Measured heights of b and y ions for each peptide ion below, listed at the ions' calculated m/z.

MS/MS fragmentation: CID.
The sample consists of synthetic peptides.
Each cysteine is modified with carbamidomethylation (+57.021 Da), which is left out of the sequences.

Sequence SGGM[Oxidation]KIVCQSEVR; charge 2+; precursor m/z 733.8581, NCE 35
1193.529|133 (b11)
1118.599|67 (y9)
990.504|667 (y8)
877.420|1000 (y7)
778.351|533 (y6)
690.342|133 (y12^2+)
689.365|200 (b7)
661.831|200 (y11^2+)
618.321|67 (y5)
590.297|333 (b6)
490.262|133 (y4)
477.213|133 (b5)
349.118|133 (b4)
274.187|200 (y2)

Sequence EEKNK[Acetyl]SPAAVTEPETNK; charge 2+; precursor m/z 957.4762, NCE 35
1653.797|30 (b15)
1552.749|40 (b14)
1527.765|120 (y14)
1423.706|20 (b13)
1413.722|170 (y13)
1326.654|540 (b12)
1243.616|610 (y12)
1197.611|80 (b11)
1156.584|1000 (y11)
1096.563|250 (b10)
1059.532|80 (y10)
997.495|100 (b9)
988.495|230 (y9)
926.458|100 (b8)
917.457|300 (y8)
892.955|240 (y16^2+)
884.423|90 (b16^2+)
828.434|440 (y15^2+)
827.402|70 (b15^2+)
818.389|380 (y7)
764.386|50 (y14^2+)
758.368|150 (b6)
717.341|150 (y6)
712.357|30 (b13^2+)
671.336|140 (b5)
588.299|920 (y5)
530.269|20 (y10^2+)
501.230|40 (b4)
362.203|110 (y3)

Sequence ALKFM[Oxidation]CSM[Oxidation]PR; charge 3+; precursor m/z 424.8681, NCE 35
666.270|20 (y5)
607.327|10 (b5)
601.280|250 (y9^2+)
544.738|1000 (y8^2+)
506.239|50 (y4)
501.216|20 (b8^2+)
480.690|80 (y7^2+)
419.207|80 (y3)
407.156|20 (y6^2+)
384.183|20 (b6^2+)
333.639|20 (y5^2+)
304.167|20 (b5^2+)
272.172|80 (y2)
185.128|90 (b2)
157.115|120 (b3^2+)